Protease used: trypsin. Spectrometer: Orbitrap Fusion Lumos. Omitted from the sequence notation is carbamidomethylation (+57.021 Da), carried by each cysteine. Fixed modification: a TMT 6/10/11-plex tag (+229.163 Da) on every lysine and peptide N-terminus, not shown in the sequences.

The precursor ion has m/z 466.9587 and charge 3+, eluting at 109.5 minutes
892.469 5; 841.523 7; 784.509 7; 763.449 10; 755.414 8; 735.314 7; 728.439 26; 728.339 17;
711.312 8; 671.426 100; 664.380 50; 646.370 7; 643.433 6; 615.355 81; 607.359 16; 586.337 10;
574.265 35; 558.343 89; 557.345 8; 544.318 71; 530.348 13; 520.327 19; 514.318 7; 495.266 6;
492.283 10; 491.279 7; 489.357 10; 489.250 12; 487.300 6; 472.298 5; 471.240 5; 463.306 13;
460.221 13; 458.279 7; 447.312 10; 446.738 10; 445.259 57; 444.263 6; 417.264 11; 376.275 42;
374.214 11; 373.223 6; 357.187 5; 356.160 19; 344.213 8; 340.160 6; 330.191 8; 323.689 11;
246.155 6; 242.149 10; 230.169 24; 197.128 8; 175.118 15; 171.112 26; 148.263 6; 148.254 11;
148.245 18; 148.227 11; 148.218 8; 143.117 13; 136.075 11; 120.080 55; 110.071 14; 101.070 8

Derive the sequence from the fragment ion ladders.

The precursor sits at m/z 466.9587 with charge 3+, so the neutral mass is 1397.854 Da.

The y series goes from the C-terminus, and its starting value is water plus a proton (19.018):
y1 175.118: +156.100 = R
y2 246.155: +71.037 = A
y3 374.214: +128.059 = Q
y4 487.300: +113.086 = L/I
y5 544.318: +57.018 = G
y6 615.355: +71.037 = A
y7 728.439: +113.084 = L/I
y8 841.523: +113.084 = L/I
Gap from the last y ion to MH+: 557.34 = an unresolved gap

Beginning at a proton (1.007), read the b ions from the N-terminus:
b1 344.213: +343.206 = N with the terminal +229.16
b2 445.259: +101.046 = T
b3 558.343: +113.084 = L/I
b4 671.426: +113.083 = L/I
b5 784.509: +113.083 = L/I

The match is the peptide NTLLIAGLQAR. Its calculated mass is 1397.856 Da. Caveat: nothing in these steps tells L from I.

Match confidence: very strong
Ions assigned: imm. Q 101.070; int GL-CO 143.117; int GL 171.112; y1 175.118; tag ion 230.169; int LQ 242.149; y2 246.155; b1 344.213; y3-NH3 357.187; y3 374.214; a2 417.264; b2 445.259; y4 487.300; a3 530.348; y5 544.318; b3 558.343; y6 615.355; a4 643.433; b4 671.426; y7 728.439; b5 784.509; y8 841.523